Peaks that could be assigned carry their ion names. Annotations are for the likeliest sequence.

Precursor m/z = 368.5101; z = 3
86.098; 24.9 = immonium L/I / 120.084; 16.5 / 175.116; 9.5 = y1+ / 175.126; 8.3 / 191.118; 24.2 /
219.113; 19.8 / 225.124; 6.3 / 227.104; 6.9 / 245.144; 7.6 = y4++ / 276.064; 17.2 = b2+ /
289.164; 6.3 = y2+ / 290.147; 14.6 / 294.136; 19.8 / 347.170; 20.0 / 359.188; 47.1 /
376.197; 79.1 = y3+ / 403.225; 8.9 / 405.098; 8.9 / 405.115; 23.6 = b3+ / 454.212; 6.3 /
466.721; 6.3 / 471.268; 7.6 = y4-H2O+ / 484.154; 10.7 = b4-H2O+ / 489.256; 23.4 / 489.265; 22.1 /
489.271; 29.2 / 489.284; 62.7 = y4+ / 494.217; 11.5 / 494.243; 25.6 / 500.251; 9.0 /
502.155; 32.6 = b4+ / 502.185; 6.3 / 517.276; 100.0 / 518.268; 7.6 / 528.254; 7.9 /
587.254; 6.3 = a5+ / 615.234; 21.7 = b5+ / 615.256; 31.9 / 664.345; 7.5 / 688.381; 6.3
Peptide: C[Carbamidomethyl]DEPILSNR (confident)
Chemical formula: C44H74N14O17S; Monoisotopic mass: 1102.5077 Da; Bond coverage: 7 of 8; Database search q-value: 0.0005; Protein: Phosphatidylethanolamine-binding protein 1 (PEBP1, P30086); Location: 133-141; Precursor neutral mass: 1102.508 Da; Order taken from the database: C1-D2

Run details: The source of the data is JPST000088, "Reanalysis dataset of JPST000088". Species of origin: Homo sapiens. Enzymatic digestion was performed using trypsin. Measurements were performed with TripleTOF 5600 as the instrument.